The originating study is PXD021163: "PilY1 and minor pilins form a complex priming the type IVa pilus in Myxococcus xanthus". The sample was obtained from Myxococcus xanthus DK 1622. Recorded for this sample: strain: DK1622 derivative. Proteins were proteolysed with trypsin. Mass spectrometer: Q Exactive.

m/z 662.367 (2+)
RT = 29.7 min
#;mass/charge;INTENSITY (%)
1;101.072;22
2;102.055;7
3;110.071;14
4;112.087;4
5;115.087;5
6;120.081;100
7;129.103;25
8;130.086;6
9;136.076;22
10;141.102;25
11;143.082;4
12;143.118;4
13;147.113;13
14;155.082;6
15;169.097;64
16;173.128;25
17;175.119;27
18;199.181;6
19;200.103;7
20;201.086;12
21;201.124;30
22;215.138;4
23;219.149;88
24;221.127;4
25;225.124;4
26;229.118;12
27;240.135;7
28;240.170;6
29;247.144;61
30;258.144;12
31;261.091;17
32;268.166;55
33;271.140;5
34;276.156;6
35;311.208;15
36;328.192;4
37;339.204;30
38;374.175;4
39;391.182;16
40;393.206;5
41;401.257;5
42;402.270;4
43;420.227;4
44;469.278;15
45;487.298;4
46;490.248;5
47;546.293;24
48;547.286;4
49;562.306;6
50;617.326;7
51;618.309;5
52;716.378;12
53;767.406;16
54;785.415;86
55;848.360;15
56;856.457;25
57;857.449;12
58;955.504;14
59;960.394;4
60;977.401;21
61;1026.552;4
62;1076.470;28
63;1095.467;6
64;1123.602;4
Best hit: TVPAVAPAAPSASGK [99%]
Explained intensity: 34%
Cleavages seen: 8 of 14
Organism: Myxococcus xanthus
Measured neutral mass: 1322.719 Da
Peak annotations:
129.103 → y1-18
130.086 → y1-17
147.113 → y1
173.128 → a2
201.124 → b2
240.135 → internal APA
268.166 → internal VPA
339.204 → internal PAVA
393.206 → y9^2
546.293 → y6
562.306 → y13^2
617.326 → y7
767.406 → y9-18
785.415 → y9
856.457 → y10
955.504 → y11
1026.552 → y12
1123.602 → y13